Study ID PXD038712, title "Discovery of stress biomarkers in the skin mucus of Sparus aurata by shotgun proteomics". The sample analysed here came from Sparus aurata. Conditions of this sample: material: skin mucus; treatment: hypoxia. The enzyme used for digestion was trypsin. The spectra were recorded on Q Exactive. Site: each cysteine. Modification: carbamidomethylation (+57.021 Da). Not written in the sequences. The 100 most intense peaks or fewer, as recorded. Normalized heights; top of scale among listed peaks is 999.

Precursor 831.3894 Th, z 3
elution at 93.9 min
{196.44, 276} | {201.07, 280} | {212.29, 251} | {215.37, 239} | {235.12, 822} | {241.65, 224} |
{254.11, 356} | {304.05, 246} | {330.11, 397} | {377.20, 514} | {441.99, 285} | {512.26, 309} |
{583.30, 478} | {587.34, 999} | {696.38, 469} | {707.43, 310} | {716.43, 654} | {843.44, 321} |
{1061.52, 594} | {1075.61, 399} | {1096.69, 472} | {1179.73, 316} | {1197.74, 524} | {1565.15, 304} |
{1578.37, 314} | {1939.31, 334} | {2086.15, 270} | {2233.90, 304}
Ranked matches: {"MSEPSSIQESQNLSMFLANHNK": "toss-up, 60%"}
Neutral mass: 2491.146 Da
Peaks accounted for:
- b2-H2O, 201.07
- b3-H2O, 330.11
- y4, 512.26
- y5, 583.30
- y6, 696.38
- y7, 843.44
- y9, 1061.52